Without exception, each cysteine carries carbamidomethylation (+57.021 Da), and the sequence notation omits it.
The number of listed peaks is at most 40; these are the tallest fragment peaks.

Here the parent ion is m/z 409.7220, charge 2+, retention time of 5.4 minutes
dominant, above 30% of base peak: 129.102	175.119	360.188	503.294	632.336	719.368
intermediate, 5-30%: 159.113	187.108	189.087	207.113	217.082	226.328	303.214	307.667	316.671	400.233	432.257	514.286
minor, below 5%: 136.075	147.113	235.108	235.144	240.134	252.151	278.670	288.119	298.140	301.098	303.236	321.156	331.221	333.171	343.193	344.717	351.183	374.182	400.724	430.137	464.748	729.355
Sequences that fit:
  VSEAEKR	near certain
Modified residues: none
Elemental formula: C33H59N11O13
Precursor error: +0.1 ppm
Share of listed intensity explained: 76%
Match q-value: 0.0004
Assignments:
a2	159.11
y1	175.12
b2	187.11
internal-SE-CO	189.09
internal-SE	217.08
y4^2	252.15
internal-SEA	288.12
b3-H2O	298.14
y2	303.21
y5-H2O^2	307.67
y5^2	316.67
y6-H2O^2	351.18
y6^2	360.19
y3	432.26
y4	503.29
y5	632.34
y6	719.37

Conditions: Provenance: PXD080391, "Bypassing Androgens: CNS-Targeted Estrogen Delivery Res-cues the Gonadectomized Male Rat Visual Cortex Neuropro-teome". The analysed material came from Rattus norvegicus. Sample conditions: strain: Brown Norway; material: visual cortex. Protease used: trypsin. The mass spectrometer used for acquisition was Orbitrap Exploris 480.